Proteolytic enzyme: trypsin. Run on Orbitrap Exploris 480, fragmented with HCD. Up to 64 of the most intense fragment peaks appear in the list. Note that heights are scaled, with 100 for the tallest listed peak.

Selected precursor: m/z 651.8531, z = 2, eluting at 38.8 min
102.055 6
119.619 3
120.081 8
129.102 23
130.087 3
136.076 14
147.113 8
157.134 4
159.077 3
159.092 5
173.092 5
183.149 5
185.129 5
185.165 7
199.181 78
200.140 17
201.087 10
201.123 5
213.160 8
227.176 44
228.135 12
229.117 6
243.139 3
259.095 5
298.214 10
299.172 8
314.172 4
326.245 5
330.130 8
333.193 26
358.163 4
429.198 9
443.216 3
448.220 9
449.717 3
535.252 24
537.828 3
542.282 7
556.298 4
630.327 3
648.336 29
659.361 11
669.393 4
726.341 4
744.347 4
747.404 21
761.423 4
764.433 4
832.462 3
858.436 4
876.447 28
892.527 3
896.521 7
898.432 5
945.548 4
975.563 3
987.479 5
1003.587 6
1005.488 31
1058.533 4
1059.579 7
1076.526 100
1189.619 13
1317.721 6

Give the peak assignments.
{"y1": 147.113, "y2": 333.193, "y3": 448.220, "y4": 535.252, "y5": 648.336, "y6": 747.404, "y7": 876.447, "y8": 1005.488, "y9": 1076.526, "y10": 1189.619, "b2": 227.176, "b3": 298.214, "b5": 556.298, "y1-18": 129.102, "y1-17": 130.087, "y5-18": 630.327, "y7-18": 858.436, "y8-18": 987.479, "a2": 199.181, "LA-28 internal": 157.134, "AE-28 internal": 173.092, "LA internal": 185.129, "VL-28 internal": 185.165, "AE internal": 201.087, "LS internal": 201.123, "VL internal": 213.160, "EV internal": 229.117, "EE internal": 259.095, "LAE internal": 314.172, "AEE internal": 330.130, "EEV internal": 358.163, "AEEV internal": 429.198, "LAEE internal": 443.216, "E immonium": 102.055, "W immonium": 159.092}

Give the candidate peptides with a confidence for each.
LLAEEVLSDWK (firm, 99%)

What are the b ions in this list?
b2, b3 and b5.